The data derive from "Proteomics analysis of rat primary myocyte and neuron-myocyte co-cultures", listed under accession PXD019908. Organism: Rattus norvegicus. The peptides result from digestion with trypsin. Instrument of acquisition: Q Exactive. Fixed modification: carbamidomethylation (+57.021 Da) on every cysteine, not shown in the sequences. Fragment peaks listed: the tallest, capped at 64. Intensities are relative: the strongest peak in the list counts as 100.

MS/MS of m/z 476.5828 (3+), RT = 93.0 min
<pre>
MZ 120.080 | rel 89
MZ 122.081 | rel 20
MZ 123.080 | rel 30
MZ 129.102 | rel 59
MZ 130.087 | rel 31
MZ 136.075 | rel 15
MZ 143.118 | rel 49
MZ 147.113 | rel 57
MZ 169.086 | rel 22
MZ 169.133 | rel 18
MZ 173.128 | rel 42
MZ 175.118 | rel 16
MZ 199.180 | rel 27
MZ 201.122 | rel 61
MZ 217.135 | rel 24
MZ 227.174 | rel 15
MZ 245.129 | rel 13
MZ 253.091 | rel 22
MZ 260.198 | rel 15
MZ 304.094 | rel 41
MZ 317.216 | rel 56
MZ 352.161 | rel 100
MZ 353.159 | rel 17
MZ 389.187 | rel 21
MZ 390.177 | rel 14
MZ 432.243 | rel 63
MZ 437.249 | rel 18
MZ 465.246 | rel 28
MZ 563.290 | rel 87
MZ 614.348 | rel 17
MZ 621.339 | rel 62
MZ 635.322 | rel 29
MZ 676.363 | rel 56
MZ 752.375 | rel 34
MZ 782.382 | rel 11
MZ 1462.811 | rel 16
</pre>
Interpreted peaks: 352.161 = b3, 563.290 = y5, 432.243 = y4, 621.339 = b6, 129.102 = y1-H2O, 147.113 = y1, 676.363 = y6, 317.216 = y3, 304.094 = internal MDG, 752.375 = b7, 130.087 = y1-NH3, 465.246 = b4, 217.135 = internal ML-CO, 253.091 = internal DH, 437.249 = a4, 260.198 = y2, 245.129 = internal ML
Proposed sequence: VDHIVGMLMDGLK
Certainty: almost certain, 99%
Competing matches: nothing close
Mods: none
Elemental formula: C62H106N16O18S2
Calculated mass: 1426.7312 Da
Precursor mass error: -3.3 ppm
Intensity explained: 59%
Bond coverage: 9 of 12
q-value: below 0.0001
From protein: Ectonucleotide pyrophosphatase/phosphodiesterase family member 1 (Enpp1, Q924C3)
Location: 378-390
Taxon: Rattus norvegicus
Measured neutral mass: 1426.727 Da